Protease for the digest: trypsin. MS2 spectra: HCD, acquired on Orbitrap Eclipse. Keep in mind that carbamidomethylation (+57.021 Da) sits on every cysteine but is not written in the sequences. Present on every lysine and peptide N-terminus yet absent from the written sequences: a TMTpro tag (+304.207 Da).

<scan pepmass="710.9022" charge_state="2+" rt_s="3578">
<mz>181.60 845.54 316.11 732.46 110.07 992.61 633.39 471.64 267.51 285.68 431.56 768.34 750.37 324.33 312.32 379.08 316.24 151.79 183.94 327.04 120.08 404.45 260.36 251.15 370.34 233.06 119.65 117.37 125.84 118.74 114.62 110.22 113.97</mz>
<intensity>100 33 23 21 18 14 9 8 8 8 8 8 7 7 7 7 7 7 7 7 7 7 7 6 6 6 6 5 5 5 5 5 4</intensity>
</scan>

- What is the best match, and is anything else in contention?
  NITVLFLHC (99%)

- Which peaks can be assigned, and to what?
    110.07 imm H
  120.08 imm F
  316.11 y2
  633.39 b3
  732.46 b4
  845.54 b5
  992.61 b6

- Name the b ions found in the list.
  b3, b4, b5 and b6.

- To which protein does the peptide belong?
  Erbin (Erbin, Q80TH2), residues 346 to 354.